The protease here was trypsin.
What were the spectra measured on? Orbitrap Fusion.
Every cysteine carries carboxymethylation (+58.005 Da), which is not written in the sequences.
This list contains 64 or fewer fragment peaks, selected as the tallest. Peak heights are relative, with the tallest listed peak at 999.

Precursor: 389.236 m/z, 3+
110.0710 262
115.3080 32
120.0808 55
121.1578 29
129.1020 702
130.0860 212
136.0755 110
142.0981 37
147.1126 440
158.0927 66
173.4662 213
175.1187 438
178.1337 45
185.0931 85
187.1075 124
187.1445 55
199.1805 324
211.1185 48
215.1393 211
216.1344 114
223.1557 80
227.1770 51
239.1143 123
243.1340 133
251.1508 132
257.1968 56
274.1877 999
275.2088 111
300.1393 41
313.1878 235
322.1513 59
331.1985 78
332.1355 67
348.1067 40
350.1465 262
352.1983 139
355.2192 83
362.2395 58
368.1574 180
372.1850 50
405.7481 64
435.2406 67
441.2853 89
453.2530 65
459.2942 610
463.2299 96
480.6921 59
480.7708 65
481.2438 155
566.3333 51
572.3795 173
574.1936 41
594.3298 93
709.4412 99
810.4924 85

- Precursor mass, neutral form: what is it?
  With 1.00728 as the proton mass, (m/z − 1.00728) × 3 = 1164.686 Da.

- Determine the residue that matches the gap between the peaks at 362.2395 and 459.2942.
  A residue mass of 97.0528, that of proline (P), matches the observed gap of 97.0547.

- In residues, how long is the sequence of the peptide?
  The peptide is 10 residues long.

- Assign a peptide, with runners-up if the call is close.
  LLETHLPSKK (99%)

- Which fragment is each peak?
  110.0710 (imm H); 129.1020 (y_1-H2O); 130.0860 (y_1-NH3); 147.1126 (y_1); 199.1805 (a_2); 227.1770 (b_2); 257.1968 (y_2-H2O); 275.2088 (y_2); 313.1878 (internal PSK); 350.1465 (internal ETH-H2O); 352.1983 (internal THL); 355.2192 (y_6²⁺); 362.2395 (y_3); 368.1574 (internal ETH); 405.7481 (y_7²⁺); 435.2406 (internal HLPS); 441.2853 (y_4-H2O); 459.2942 (y_4); 481.2438 (internal LETH); 566.3333 (a_5); 572.3795 (y_5); 594.3298 (b_5); 709.4412 (y_6); 810.4924 (y_7)

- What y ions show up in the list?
  y1, y2, y3, y4, y5, y6 and y7.

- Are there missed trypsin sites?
  1 missed: after K9.

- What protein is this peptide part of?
  Nucleolar protein 56 (NOP56, O00567), residues 79 to 88.

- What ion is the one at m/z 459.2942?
  Peak m/z 459.2942 -> y_4: the last 4 residues (PSKK), charge 1+.